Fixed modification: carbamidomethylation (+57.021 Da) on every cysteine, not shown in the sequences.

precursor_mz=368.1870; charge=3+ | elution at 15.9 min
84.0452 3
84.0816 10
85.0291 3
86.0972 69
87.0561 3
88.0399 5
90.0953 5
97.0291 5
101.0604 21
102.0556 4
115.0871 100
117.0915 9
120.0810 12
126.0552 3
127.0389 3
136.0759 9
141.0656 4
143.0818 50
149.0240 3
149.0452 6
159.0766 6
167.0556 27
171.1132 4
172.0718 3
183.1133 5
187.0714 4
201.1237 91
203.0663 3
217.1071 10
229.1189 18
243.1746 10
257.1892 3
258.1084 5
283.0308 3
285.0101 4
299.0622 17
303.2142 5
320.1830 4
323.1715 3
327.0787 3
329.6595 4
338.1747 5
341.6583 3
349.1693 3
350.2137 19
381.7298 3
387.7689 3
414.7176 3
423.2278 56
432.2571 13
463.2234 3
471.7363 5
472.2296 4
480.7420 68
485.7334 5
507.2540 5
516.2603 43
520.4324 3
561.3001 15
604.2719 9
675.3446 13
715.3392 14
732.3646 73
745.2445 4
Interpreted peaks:
ion	m/z
y2 +RK	303.2142
y3 +E	432.2571
y4 +E	561.3001
y5 +N	675.3446
y5²⁺	338.1747
y6 +G	732.3646
y7²⁺ +L	423.2278
y8²⁺ +D	480.7420
y9²⁺ +A	516.2603
b2 +AA	143.0818
b3 +D	258.1084
y5-NH3²⁺	329.6595
y6-NH3	715.3392
y7-NH3²⁺	414.7176
y8-H2O²⁺	471.7363
y8-NH3²⁺	472.2296
y9-H2O²⁺	507.2540
a2	115.0871
internal AD-CO	159.0766
internal LG	171.1132
internal GN	172.0718
internal AD	187.0714
internal DL-CO	201.1237
internal DL	229.1189
Imm-E-H2O	84.0452
Imm-K-NH3	84.0816
Imm-L/I	86.0972
Imm-N	87.0561
Imm-D	88.0399
Imm-E	102.0556
Candidates, best first:
1. AADLGNEERK (high)
Chemical formula: C44H75N15O18; Calculated mass: 1101.5415 Da; Matched intensity: 75%; From protein: Small acidic protein (SMAP, O00193); Location: 29-38; Precursor neutral mass: 1101.539 Da

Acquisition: The sample derives from Homo sapiens. Fragmentation mode: HCD.